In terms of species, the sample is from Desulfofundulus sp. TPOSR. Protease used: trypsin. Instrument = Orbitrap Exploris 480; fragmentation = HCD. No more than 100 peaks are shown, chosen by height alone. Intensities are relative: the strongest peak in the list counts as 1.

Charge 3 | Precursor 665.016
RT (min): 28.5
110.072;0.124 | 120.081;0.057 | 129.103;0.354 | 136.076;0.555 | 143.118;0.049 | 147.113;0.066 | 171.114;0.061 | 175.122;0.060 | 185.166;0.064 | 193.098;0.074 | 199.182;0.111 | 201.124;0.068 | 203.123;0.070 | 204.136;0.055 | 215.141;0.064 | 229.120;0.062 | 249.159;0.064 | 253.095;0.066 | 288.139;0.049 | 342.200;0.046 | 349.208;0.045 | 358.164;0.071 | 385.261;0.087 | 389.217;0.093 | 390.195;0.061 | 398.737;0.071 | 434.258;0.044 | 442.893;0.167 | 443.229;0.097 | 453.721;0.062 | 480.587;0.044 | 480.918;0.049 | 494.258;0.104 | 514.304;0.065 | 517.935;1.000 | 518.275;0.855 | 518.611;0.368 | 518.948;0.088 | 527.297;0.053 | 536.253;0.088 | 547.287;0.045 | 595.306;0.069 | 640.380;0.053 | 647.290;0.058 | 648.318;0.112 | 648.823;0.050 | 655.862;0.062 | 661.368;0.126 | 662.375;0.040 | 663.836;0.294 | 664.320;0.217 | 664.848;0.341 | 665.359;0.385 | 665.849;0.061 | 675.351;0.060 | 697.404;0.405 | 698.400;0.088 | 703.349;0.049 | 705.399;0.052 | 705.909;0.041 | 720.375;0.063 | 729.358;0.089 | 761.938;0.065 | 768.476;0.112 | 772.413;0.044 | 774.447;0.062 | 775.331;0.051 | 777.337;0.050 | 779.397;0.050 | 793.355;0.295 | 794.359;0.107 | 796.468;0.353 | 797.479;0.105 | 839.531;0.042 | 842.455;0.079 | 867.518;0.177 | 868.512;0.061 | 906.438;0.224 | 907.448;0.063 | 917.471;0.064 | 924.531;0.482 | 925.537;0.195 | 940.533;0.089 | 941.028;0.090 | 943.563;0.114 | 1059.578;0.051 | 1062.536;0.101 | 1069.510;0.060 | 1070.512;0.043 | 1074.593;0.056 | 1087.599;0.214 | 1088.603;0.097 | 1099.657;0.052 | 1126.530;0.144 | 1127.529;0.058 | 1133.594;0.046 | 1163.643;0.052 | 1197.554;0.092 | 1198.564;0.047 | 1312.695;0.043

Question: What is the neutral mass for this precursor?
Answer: 1992.026 Da, i.e. (m/z − 1.00728) × 3.

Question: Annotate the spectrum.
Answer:
204.136 y2 +KG
389.217 y5 +GGA
536.253 y6 +M(ox)
793.355 y8 +EQ
906.438 y9 +L
453.721 y9++
1069.510 y10 +Y
1126.530 y11 +G
1197.554 y12 +A
527.297 b4
640.380 b5 +L
697.404 b6 +G
349.208 b6++
796.468 b7 +V
398.737 b7++
867.518 b8 +A
434.258 b8++
924.531 b9 +G
1087.599 b10 +Y
647.290 y7-NH3
729.358 y8-CH4SO
775.331 y8-H2O
1312.695 b12-NH3
768.476 a7
143.118 internal LG-CO
171.114 internal LG
136.076 Y immonium
794.359 y8 isotope
797.479 b7 isotope
907.448 y9 isotope
925.537 b9 isotope
1070.512 y10 isotope
1088.603 b10 isotope
1127.529 y11 isotope
1198.564 y12 isotope

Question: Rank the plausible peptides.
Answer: RLQELGVAGYLEQM(ox)GGAKG
Posterior probability: 99%

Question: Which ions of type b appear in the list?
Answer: b4, b5, b6, b7, b8, b9 and b10.